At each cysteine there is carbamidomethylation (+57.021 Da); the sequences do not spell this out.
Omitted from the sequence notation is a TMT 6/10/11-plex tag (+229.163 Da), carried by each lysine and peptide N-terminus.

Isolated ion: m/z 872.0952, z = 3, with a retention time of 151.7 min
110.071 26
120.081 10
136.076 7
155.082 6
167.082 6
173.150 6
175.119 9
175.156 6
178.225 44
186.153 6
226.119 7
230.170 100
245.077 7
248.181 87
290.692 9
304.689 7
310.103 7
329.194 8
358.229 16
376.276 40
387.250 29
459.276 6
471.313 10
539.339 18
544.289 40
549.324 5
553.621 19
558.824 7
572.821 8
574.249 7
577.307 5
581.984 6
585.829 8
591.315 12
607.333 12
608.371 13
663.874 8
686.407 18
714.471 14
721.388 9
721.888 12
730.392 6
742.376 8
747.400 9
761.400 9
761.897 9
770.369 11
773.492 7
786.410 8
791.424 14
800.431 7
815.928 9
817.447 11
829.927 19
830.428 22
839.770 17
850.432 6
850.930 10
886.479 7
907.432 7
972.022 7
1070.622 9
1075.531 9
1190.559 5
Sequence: AKDQNES(+79.97)LDEEMFYK (confident, 99%)
PTMs: phosphorylation on S7; Chemical formula: C103[13C]12H180N22[15N]3O39PS; Calculated monoisotopic mass: 2613.2642 Da; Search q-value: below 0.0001; From protein: Fermitin family homolog 2 (Fermt2, Q8CIB5); Protein positions: 660-674; Organism: Mus musculus; Order not shown by the fragments: A1-D3, Q4-E6, S7-L8
Annotation: cleaved tag 230.17 | y1 376.28 | b3++ 387.25 | y2 539.34 | y3 686.41 | b7-H3PO4++ 607.33 | b9-H3PO4++ iso1 721.89 | b9++ 770.37 | y4 817.45 | imm. F 120.08 | b11-H3PO4++ iso1 850.93 | y6 1075.53 | b9-H3PO4++ 721.39 | b8-H3PO4++ 663.87 | b6++ 572.82 | b3 773.49 | imm. Y 136.08 | b11-H3PO4++ 850.43 | y7 1190.56

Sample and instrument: Derived from Mus musculus. Sample details: strain: mouse embryonic fibroblasts; material: cells; medium: 25 mM glucose medium; extract: Fe-NTA phosphopeptide enrichment; mixed genotypes: IRE1 knockout and IRE1 knockout with IRE1-HA re-expression. The proteins had been digested by trypsin. The measurements used Orbitrap Fusion Lumos as the mass spectrometer and HCD for fragmentation.